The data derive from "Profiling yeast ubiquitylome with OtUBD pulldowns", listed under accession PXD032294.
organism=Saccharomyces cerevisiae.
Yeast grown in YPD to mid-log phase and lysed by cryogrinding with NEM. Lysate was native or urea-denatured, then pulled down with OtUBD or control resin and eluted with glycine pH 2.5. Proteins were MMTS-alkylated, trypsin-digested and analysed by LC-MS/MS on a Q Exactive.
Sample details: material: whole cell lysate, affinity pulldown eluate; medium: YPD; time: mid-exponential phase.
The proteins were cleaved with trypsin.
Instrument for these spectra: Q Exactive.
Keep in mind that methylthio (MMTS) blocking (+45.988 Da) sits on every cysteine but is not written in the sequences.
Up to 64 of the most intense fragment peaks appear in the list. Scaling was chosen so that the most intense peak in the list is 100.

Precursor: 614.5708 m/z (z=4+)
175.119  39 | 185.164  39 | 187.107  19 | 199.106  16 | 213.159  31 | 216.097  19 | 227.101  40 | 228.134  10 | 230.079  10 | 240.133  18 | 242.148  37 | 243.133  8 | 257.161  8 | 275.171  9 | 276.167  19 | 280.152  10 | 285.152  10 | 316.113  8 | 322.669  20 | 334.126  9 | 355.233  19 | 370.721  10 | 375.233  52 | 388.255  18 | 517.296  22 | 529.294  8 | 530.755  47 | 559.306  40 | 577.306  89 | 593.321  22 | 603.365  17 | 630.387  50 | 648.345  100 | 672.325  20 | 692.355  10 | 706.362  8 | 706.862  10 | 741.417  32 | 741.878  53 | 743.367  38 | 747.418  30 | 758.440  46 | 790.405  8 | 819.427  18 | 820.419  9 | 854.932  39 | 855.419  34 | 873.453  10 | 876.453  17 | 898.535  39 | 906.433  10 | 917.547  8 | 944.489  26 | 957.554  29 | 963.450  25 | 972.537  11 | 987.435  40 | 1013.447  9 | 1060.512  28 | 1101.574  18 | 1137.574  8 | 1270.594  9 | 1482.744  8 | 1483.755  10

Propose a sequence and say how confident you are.
VLEKEKDHVEGFAPEVAW[Oxidation]VTR
Reliability: 90%

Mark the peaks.
175.119 = y_1, 276.167 = y_2, 375.233 = y_3, 577.306 = y_4, 648.345 = y_5, 747.418 = y_6, 876.453 = y_7, 213.159 = b_2, 706.362 = b_12(2+), 1482.744 = b_13, 741.878 = b_13(2+), 790.405 = b_14(2+), 854.932 = b_15(2+), 280.152 = y_4-H2O(2+), 185.164 = a_2, 706.862 = b_12(2+) 13C, 1483.755 = b_13 13C